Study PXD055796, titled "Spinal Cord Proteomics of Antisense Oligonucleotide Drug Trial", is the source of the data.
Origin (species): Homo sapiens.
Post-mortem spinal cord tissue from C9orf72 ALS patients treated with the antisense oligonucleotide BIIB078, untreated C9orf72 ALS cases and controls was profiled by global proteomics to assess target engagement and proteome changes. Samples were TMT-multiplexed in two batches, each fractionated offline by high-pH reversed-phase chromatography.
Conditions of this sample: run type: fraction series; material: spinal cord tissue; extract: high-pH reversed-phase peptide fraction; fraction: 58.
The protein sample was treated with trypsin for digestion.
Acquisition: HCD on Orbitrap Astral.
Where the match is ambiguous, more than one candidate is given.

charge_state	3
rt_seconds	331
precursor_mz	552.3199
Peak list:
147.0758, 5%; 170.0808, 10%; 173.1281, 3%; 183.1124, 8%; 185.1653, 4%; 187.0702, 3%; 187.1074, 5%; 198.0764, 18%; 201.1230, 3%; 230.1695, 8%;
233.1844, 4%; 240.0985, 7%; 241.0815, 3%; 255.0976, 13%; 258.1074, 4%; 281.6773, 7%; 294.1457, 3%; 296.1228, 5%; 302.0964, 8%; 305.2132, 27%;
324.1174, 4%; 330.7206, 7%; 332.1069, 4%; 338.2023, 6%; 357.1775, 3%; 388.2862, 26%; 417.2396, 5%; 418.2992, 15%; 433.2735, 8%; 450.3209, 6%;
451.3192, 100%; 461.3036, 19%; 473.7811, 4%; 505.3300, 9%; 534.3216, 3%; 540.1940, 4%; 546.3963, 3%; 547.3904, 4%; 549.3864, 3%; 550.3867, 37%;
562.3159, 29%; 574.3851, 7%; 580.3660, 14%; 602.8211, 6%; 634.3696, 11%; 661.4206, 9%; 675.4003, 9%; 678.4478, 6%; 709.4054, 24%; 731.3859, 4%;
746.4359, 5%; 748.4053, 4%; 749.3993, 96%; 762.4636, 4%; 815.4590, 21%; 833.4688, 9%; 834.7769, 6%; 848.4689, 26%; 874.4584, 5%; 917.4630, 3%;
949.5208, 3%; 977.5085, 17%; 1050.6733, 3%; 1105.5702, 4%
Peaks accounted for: 281.6773 (y2-H2O++); 305.2132 (tag ion); 433.2735 (b1); 451.3192 (y1); 534.3216 (a2); 562.3159 (b2); 580.3660 (y2); 675.4003 (b3); 709.4054 (y3); 746.4359 (b4); 815.4590 (b5-H2O); 833.4688 (b5)
Sequences that fit: {"(tmtpro)-QELASIEEK(tmtpro)": "99%"}
PTMs: a TMTpro tag on the N-terminus and a TMTpro tag on K9; Molecular formula: C60[13C]14H125N13[15N]4O24; Precursor mass error: -3.4 ppm; Intensity explained: 34%; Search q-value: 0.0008; Protein: Transmembrane and coiled-coil domain protein 3 (TMCC3, Q9ULS5); Position in protein: 356-364; Protein's organism: Homo sapiens; Observed mass: 1653.938 Da; Residues whose order the peaks leave open: none
Another precursor seems to contribute: (tmtpro)-LSEDVEQVK(tmtpro) [z=3] - 505.3300 (b2); 550.3867 (y2); 634.3696 (b3); 678.4478 (y3); 749.3993 (b4); 848.4689 (b5); 977.5085 (b6); 1105.5702 (b7)